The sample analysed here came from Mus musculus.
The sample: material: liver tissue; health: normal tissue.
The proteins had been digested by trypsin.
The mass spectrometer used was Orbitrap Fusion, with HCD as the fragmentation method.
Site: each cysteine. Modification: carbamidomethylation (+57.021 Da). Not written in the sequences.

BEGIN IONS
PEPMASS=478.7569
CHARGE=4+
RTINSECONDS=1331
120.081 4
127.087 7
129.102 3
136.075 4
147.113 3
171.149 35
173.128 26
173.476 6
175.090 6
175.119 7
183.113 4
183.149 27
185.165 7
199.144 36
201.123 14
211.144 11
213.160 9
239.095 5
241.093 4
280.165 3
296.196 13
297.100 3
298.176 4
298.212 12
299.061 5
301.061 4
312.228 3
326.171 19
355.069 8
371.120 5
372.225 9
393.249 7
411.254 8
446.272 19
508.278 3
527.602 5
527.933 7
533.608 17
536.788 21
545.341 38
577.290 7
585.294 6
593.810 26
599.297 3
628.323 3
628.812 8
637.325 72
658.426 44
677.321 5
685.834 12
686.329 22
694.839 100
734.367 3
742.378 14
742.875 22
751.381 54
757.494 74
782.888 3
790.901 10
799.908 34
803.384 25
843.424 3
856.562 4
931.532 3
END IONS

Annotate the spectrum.
173.128: a2; 175.119: y1; 183.113: b2-H2O; 183.149: int. IP-CO; 201.123: b2; 211.144: int. IP; 280.165: int. SIP-H2O; 296.196: b3-H2O; 298.176: int. SIP; 326.171: int. PLD; 393.249: b4-H2O; 533.608: y12^3; 536.788: y7^2; 577.290: y3; 585.294: y8-NH3^2; 593.810: y8^2; 628.323: y9-H2O^2; 628.812: y9-NH3^2; 637.325: y9^2; 685.834: y10-H2O^2; 686.329: y10-NH3^2; 694.839: y10^2; 742.378: y11-H2O^2; 742.875: y11-NH3^2; 751.381: y11^2; 790.901: y12-H2O^2; 799.908: y12^2; 803.384: y5

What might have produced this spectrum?
1) ISIPLDSNLRPEK(+114.04)CR: very strong, 99%

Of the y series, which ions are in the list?
y1, y3, y5, y7, y8, y9, y10, y11 and y12.